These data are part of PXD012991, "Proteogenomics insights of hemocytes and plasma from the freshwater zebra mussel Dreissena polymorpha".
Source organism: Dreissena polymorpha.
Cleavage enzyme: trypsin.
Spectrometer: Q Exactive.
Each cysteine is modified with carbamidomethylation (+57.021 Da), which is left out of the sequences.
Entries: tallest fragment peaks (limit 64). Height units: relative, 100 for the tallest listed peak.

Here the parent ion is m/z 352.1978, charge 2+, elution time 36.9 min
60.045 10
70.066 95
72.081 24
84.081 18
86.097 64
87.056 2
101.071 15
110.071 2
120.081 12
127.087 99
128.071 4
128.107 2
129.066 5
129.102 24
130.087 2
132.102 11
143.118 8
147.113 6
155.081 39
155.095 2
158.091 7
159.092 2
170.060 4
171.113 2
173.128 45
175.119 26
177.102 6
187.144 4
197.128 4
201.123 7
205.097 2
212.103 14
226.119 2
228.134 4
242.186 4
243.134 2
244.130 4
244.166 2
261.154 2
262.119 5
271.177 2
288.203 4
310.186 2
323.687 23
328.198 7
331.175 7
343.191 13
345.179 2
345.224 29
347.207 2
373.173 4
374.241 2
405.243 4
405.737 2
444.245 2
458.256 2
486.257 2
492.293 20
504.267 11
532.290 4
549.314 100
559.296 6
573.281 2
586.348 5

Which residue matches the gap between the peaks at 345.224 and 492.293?
It works out to 147.069, which fits phenylalanine (F) (residue mass 147.068).

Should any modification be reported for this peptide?
No, none to report.

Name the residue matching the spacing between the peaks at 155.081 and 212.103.
Delta = 57.022; match: glycine (G) (residue mass 57.021).

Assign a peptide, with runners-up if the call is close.
* GPGFGIR [0.99]

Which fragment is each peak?
70.066 imm. P; 86.097 imm. L/I; 120.081 imm. F; 127.087 a2; 143.118 GI-CO internal; 155.081 b2; 158.091 y1-NH3; 171.113 GI internal; 175.119 y1; 177.102 GF-CO internal; 205.097 GF internal; 212.103 b3; 262.119 GFG internal; 271.177 y2-NH3; 288.203 y2; 323.687 y6^2+; 328.198 y3-NH3; 343.191 precursor-H2O^2+; 345.224 y3; 492.293 y4; 532.290 y5-NH3; 549.314 y5